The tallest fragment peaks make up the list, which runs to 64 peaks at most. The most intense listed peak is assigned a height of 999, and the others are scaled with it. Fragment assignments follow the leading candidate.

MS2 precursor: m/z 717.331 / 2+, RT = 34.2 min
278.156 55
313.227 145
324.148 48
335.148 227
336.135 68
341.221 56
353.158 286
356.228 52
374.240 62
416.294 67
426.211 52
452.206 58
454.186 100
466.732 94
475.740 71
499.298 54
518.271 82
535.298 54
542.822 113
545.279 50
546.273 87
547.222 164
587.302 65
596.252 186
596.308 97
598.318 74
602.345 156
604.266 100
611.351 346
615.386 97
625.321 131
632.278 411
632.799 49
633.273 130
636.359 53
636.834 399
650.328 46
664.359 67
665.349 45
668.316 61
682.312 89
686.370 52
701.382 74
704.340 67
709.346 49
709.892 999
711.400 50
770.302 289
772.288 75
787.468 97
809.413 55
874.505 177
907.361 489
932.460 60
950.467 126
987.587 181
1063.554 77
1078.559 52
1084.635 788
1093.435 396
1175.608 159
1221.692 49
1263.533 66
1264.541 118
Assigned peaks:
278.156 y2
452.206 y3
596.252 y5
770.302 y6
907.361 y7
454.186 y7^2+
1093.435 y8
547.222 y8^2+
1263.533 y10
632.278 y10^2+
341.221 b4
664.359 b6
313.227 a4
Top candidate: AVGIWHC(+71.04)GSC(+71.04)MK
Estimated confidence: 99%
Modified residues: propionamide on C7 and propionamide on C10; Calculated monoisotopic mass: 1432.6414 Da; Explained intensity: 27%; Bond coverage: 7 of 11; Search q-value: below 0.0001; From protein: Large ribosomal subunit protein eL43 (RPL37A, P61513); Taxon: Homo sapiens

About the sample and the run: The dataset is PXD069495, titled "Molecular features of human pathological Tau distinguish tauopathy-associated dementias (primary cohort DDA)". Biological source: Homo sapiens. Recorded for this sample: material: cerebral cortex; clinical group: chronic traumatic encephalopathy; extract: sarkosyl-insoluble fraction. Digestion was done with trypsin. MS/MS acquired on timsTOF Pro.